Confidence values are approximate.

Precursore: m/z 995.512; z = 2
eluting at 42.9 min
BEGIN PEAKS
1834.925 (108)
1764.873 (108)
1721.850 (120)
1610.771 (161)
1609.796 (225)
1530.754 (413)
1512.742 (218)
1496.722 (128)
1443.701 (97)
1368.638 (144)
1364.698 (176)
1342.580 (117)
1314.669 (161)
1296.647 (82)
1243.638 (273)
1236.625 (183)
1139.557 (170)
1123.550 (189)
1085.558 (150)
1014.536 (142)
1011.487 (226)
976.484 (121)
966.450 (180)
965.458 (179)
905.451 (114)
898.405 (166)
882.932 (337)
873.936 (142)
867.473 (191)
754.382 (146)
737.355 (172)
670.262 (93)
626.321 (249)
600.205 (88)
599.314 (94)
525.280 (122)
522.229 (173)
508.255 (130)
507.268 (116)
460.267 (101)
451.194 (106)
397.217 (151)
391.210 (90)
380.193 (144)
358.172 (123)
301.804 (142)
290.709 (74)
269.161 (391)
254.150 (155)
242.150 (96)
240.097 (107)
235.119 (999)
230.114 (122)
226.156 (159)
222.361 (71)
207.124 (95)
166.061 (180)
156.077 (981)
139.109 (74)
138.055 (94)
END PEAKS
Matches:
1) PKPHSEAGTAFIQTQQLH (99%)
Elemental formula: C88H136N26O27; Matched intensity: 73%; Precursor neutral mass: 1989.009 Da
What each peak is: y1 at 156.077, internal PH-CO at 207.124, b2 at 226.156, internal QT at 230.114, internal PH at 235.119, internal IQ at 242.150, y2 at 269.161, internal QTQ at 358.172, y3-NH3 at 380.193, y3 at 397.217, internal PHSE at 451.194, b4 at 460.267, y4-H2O at 507.268, y4-NH3 at 508.255, internal PHSEA at 522.229, y4 at 525.280, y5 at 626.321, y6-NH3 at 737.355, y6 at 754.382, y7 at 867.473, y16-H2O++ at 873.936, y16++ at 882.932, b9 at 905.451, b10 at 976.484, y8 at 1014.536, y9 at 1085.558, b11 at 1123.550, b12 at 1236.625, y11 at 1243.638, y12-H2O at 1296.647, y12 at 1314.669, b13 at 1364.698, y13 at 1443.701, y14-H2O at 1512.742, y14 at 1530.754, b16 at 1721.850, y16 at 1764.873, b17 at 1834.925

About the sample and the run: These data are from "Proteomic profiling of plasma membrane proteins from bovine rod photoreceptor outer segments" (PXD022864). The study's record names Bos taurus and Mus musculus. The sample: material: retina serial section; section number: 3. The enzyme used for digestion was trypsin. The measurements used Q Exactive HF as the mass spectrometer and HCD for fragmentation.